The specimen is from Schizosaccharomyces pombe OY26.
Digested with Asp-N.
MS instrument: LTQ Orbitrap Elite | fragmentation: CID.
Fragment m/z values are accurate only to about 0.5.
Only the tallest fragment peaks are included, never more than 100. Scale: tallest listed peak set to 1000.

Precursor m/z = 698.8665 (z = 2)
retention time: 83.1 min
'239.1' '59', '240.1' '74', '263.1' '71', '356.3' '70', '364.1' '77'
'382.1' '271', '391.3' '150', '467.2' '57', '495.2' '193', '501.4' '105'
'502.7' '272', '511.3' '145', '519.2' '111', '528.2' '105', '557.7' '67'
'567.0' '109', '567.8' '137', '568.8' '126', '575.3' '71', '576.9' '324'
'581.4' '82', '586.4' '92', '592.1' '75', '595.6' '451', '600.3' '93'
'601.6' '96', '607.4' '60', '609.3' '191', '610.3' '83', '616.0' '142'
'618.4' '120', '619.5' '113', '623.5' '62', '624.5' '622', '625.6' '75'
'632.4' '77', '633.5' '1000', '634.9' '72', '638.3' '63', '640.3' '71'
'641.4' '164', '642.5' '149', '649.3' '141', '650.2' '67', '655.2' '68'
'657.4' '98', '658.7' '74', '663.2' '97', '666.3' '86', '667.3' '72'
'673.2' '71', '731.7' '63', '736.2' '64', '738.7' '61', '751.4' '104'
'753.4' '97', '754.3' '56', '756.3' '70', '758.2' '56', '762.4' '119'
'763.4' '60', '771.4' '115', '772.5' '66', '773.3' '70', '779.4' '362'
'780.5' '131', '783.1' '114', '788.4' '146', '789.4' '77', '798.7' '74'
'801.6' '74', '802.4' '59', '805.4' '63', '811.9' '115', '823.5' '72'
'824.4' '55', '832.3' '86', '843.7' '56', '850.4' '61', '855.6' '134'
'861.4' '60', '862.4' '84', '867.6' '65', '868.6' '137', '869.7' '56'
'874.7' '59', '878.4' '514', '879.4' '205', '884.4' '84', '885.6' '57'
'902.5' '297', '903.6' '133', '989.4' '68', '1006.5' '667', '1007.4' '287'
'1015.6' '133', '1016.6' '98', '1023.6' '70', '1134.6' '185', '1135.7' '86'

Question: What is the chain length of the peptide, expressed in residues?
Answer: It has 12 residues.

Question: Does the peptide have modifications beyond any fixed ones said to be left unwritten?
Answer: No, nothing to report.

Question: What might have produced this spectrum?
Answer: {"DEHINGLVQKML": "near certain"}

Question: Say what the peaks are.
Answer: 263.1 -> y2+ | 391.3 -> y3+ | 519.2 -> y4+ | 618.4 -> y5+ | 788.4 -> y7+ | 902.5 -> y8+ | 1015.6 -> y9+ | 576.9 -> y10++ | 641.4 -> y11++ | 382.1 -> b3+ | 495.2 -> b4+ | 609.3 -> b5+ | 666.3 -> b6+ | 779.4 -> b7+ | 878.4 -> b8+ | 1006.5 -> b9+ | 1134.6 -> b10+ | 633.5 -> b11++ | 501.4 -> y4-H2O+ | 600.3 -> y5-H2O+ | 771.4 -> y7-NH3+ | 364.1 -> b3-H2O+ | 649.3 -> b6-NH3+ | 762.4 -> b7-NH3+ | 861.4 -> b8-NH3+ | 989.4 -> b9-NH3+ | 467.2 -> a4+ | 751.4 -> a7+ | 850.4 -> a8+ | 610.3 -> b5+ isotope | 650.2 -> b6-NH3+ isotope | 763.4 -> b7-NH3+ isotope | 772.5 -> y7-NH3+ isotope | 780.5 -> b7+ isotope | 789.4 -> y7+ isotope | 879.4 -> b8+ isotope | 903.6 -> y8+ isotope | 1007.4 -> b9+ isotope | 1016.6 -> y9+ isotope | 1135.7 -> b10+ isotope